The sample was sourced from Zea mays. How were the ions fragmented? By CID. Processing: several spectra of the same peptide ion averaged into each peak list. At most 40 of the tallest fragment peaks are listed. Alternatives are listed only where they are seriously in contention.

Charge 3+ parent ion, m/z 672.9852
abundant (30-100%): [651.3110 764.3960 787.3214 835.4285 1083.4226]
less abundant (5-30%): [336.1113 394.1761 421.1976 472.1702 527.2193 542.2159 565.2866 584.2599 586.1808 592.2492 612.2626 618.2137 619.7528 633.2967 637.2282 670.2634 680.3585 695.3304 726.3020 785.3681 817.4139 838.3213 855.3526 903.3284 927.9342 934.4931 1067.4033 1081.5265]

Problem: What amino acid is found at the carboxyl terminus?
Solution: Histidine, H.

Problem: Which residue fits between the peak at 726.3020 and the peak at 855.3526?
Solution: Peak-to-peak difference 129.0506; matches glutamate (E), residue mass 129.0426.

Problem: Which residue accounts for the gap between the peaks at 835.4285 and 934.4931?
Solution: The gap is 99.0646, which matches valine (V), residue mass 99.0684.

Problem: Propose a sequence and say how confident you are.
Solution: YGDLYNENNVAISGIHTH
ID confidence: near certain, 99%

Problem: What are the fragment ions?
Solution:
y3+: 394.1761
y6+: 651.3110
y7+: 764.3960
y8+: 835.4285
y9+: 934.4931
b3+: 336.1113
b5+: 612.2626
b6+: 726.3020
b7+: 855.3526
b9+: 1083.4226
y6-H2O+: 633.2967
y8-H2O+: 817.4139
b7-NH3+: 838.3213
a5+: 584.2599
int. NENN: 472.1702

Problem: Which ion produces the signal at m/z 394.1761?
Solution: m/z 394.1761 is labelled y3+, which refers to the last 3 residues (HTH), charge 1+.